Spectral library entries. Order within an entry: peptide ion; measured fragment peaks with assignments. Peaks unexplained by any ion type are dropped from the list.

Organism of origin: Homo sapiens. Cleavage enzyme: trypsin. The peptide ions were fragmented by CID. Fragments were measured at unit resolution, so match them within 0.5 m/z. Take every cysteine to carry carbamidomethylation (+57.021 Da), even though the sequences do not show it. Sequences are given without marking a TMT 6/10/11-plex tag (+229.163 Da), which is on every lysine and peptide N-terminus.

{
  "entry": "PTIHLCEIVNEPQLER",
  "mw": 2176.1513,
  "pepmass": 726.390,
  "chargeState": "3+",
  "mz": [339.7,396.6,476.1,541.5,584.1,597.6,642.3,647.3,678.5,703.8,754.5,768.7,885.5,984.5],
  "ab": [18,14,36,74,72,100,55,55,10,16,15,54,36,45],
  "label": ["b_4^2","b_5^2","b_6^2","b_3","y_14^3","b_8^2","y_5","b_9^2","b_4","b_10^2","y_6-NH3","b_11^2","y_7","y_8"]
}
Assignment confidence: very strong, 99%